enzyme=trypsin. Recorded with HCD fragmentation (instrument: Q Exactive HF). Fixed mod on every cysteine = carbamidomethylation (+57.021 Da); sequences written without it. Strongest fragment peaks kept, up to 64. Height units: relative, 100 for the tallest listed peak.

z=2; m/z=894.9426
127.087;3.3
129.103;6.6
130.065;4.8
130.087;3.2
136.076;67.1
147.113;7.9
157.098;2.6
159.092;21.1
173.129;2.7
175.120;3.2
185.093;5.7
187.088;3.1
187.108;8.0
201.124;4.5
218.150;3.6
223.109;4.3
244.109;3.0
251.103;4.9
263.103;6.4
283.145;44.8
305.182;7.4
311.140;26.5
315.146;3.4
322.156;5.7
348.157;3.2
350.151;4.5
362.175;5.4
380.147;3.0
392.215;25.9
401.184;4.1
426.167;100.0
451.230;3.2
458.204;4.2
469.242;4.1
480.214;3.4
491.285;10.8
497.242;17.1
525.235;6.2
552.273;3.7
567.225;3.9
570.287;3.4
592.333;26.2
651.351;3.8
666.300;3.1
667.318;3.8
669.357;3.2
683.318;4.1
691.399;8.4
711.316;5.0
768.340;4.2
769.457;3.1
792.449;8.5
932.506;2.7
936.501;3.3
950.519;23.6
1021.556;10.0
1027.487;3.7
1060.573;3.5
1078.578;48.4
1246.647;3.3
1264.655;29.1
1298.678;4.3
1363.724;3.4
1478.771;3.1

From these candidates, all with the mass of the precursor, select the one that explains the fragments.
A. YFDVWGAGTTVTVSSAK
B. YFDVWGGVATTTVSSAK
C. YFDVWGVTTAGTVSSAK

(A)
Matching b and y ions: 18 for A, 16 for B and 16 for C.

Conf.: very strong, 99%
Annotation:
147.113 y1
218.150 y2
305.182 y3
392.215 y4
491.285 y5
592.333 y6
691.399 y7
792.449 y8
950.519 y10
1021.556 y11
1078.578 y12
1264.655 y13
1363.724 y14
311.140 b2
426.167 b3
525.235 b4
711.316 b5
768.340 b6
129.103 y1-H2O
130.087 y1-NH3
201.124 y2-NH3
932.506 y10-H2O
1060.573 y12-H2O
1246.647 y13-H2O
283.145 a2
497.242 a4
683.318 a5
187.108 int VS
244.109 int WG
263.103 int FD
315.146 int WGA
362.175 int FDV
401.184 int DVW
458.204 int DVWG
136.076 immonium Y
159.092 immonium W